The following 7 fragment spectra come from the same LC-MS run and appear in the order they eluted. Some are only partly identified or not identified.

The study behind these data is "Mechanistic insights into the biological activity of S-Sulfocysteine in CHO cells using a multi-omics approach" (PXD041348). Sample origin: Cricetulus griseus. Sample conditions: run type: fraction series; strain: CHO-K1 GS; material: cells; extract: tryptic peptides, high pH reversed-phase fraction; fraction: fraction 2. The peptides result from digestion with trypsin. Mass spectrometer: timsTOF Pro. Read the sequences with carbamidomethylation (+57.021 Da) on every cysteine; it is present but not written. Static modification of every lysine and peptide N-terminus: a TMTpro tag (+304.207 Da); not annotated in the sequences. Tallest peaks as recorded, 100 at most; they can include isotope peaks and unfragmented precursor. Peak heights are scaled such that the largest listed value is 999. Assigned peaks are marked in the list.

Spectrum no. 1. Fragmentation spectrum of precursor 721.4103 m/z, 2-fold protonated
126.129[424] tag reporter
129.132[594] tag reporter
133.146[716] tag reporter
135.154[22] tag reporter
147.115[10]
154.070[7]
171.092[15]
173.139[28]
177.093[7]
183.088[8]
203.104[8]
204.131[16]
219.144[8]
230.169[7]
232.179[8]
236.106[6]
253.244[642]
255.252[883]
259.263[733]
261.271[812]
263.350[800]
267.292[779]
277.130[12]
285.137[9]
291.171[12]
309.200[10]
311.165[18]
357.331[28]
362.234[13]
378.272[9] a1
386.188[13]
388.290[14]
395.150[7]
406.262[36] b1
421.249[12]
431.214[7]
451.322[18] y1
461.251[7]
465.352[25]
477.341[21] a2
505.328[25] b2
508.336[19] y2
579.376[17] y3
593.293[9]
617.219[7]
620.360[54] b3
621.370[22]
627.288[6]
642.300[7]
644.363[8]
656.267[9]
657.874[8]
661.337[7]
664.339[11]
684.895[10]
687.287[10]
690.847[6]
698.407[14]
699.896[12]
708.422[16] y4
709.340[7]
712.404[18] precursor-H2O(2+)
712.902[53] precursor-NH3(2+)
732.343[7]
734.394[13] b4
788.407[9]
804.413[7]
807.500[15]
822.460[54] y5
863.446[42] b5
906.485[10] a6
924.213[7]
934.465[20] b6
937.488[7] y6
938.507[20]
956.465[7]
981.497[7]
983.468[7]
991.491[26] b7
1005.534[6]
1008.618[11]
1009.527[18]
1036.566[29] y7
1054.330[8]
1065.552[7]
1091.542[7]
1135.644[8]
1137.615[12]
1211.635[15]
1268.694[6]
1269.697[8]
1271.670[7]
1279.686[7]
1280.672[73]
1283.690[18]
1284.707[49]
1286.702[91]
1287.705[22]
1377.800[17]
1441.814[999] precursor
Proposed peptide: TVDNEAGK
Assignment confidence: fairly confident, 90%

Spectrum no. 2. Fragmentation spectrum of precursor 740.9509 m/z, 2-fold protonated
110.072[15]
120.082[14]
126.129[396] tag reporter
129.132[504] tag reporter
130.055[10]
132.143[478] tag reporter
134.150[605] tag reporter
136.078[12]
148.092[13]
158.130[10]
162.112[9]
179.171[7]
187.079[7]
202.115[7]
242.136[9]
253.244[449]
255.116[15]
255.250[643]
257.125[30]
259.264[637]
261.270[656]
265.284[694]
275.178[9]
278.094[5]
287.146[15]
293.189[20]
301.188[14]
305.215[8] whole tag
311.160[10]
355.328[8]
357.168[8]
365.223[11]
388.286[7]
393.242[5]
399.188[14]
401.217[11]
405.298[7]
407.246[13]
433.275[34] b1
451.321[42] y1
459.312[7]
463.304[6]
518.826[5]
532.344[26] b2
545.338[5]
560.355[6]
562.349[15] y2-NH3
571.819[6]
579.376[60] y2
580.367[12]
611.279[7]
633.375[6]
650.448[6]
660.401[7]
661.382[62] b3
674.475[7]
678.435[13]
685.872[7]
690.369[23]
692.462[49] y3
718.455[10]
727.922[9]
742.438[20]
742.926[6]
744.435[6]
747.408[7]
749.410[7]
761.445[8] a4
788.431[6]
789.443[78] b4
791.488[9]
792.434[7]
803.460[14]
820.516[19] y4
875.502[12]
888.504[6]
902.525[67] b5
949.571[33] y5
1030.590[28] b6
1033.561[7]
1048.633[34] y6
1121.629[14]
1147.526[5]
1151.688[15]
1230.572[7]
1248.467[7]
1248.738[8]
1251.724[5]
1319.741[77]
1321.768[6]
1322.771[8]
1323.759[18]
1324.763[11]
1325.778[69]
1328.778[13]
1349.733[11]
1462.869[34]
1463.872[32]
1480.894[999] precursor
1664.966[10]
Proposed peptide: QVEQIQK
Assignment confidence: fairly confident, 90%

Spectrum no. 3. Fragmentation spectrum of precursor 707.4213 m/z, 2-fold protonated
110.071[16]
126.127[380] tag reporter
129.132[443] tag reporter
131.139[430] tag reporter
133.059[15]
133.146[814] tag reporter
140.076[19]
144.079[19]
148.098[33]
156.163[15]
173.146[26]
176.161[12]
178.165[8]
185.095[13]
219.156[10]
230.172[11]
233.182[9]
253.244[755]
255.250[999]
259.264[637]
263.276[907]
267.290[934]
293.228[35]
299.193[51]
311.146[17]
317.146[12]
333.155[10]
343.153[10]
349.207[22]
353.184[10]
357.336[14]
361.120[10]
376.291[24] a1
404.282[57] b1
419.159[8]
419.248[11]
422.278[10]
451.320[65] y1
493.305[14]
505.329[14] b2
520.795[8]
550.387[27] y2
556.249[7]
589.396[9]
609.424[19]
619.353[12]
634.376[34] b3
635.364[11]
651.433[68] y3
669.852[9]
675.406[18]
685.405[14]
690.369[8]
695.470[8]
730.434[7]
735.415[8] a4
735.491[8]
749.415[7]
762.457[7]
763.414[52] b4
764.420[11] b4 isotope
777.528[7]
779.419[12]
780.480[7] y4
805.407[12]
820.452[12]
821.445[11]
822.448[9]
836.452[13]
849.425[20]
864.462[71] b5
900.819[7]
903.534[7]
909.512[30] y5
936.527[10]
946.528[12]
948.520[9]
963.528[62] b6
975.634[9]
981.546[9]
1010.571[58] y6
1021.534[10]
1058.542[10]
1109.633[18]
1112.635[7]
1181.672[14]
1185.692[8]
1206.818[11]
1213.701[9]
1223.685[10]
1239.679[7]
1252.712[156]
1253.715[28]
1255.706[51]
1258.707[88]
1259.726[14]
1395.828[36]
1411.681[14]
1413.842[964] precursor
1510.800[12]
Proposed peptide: VTEETVK
Assignment confidence: fairly confident, 85%

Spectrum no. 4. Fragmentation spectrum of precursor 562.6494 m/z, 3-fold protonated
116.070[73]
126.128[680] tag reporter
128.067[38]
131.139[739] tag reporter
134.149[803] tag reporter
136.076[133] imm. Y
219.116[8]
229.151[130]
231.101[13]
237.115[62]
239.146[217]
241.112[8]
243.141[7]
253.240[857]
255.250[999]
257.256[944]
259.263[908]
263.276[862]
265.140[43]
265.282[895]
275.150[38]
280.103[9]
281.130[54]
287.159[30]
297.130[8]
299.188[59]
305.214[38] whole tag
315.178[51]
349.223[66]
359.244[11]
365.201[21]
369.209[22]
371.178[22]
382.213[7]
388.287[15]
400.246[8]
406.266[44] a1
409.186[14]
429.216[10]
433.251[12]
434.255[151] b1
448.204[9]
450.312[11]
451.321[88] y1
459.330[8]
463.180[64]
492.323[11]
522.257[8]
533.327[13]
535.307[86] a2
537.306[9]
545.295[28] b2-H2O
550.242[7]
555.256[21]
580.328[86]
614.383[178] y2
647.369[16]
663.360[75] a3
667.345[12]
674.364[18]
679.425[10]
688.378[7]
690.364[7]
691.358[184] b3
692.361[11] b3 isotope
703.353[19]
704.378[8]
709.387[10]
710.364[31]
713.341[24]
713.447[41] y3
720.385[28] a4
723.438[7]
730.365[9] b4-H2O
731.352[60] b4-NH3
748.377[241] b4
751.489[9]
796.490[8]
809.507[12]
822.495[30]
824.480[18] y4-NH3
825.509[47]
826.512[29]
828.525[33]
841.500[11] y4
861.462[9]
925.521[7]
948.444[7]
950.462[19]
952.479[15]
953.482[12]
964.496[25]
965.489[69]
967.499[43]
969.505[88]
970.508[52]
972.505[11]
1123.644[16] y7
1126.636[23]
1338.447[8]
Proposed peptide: EEQGPQVYK
Assignment confidence: confident, 98%

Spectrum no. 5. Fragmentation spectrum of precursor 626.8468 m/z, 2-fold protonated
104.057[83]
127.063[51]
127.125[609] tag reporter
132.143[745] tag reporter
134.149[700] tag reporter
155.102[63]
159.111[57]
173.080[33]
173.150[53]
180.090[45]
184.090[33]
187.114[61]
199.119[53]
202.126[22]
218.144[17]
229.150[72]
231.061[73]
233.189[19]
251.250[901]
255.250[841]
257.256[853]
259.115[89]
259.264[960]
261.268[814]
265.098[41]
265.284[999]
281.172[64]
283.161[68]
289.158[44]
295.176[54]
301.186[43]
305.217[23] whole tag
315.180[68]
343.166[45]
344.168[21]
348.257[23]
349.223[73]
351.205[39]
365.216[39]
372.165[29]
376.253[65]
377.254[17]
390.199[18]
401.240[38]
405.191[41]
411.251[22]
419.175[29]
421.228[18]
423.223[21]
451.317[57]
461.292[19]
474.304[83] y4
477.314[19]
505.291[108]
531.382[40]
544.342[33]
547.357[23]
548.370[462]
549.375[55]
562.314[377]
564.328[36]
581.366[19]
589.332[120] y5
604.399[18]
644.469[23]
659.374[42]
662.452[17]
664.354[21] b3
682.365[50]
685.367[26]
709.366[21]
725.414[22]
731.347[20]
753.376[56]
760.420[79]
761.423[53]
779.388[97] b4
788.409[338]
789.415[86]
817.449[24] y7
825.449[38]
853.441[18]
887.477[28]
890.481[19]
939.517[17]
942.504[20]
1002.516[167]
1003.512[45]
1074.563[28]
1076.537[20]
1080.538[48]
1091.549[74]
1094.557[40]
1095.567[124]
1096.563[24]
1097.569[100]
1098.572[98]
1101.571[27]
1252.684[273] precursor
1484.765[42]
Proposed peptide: MLDDIVSR
Assignment confidence: doubtful, 35%

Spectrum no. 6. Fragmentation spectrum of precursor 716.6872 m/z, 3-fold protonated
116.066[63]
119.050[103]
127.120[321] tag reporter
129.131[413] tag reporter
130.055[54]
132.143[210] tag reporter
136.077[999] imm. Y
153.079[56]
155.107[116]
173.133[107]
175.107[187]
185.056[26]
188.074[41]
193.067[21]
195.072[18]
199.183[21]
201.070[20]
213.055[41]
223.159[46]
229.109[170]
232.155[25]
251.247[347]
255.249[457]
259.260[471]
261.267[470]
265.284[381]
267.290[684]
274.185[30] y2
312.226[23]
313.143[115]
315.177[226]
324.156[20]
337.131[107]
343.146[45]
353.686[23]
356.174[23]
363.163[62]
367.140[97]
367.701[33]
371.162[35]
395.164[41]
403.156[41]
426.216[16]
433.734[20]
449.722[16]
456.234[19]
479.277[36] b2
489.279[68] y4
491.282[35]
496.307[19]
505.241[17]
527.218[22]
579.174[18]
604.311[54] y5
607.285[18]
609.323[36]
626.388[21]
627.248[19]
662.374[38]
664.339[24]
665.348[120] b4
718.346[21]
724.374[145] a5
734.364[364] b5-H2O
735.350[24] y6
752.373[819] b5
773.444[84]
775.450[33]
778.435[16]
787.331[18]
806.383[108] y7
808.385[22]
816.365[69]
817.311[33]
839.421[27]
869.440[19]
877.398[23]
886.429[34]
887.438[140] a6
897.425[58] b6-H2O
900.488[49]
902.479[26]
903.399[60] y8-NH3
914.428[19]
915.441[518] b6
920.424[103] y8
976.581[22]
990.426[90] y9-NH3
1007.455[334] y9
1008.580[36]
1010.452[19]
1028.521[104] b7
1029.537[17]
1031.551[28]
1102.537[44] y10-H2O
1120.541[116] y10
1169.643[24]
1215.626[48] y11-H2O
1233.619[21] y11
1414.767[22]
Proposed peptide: SSEGSYLLSNAMDNTVR
Assignment confidence: confident, 99%

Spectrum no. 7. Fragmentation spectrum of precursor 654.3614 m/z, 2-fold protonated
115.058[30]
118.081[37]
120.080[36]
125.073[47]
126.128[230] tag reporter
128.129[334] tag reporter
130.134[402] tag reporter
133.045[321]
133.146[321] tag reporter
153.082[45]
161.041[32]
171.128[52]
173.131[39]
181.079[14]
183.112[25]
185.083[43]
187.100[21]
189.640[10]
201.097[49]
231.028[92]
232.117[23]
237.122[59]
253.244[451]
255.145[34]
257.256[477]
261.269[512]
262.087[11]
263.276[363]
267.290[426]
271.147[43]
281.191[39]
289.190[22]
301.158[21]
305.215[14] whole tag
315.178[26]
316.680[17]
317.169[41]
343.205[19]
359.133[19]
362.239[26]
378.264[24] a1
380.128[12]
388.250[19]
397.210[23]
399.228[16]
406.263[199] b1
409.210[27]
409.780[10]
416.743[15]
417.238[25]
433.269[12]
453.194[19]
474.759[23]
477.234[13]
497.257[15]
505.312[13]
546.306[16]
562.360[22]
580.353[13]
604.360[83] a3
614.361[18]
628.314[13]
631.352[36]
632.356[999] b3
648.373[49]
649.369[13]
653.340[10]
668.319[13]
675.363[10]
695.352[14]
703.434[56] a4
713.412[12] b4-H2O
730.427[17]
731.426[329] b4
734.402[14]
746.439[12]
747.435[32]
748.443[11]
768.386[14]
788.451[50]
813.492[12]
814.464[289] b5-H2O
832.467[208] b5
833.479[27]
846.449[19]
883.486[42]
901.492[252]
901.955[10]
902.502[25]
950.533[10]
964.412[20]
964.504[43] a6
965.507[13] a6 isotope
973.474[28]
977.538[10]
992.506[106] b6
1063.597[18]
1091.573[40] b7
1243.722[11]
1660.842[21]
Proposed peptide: TPEVTCVVV
Assignment confidence: confident, 98%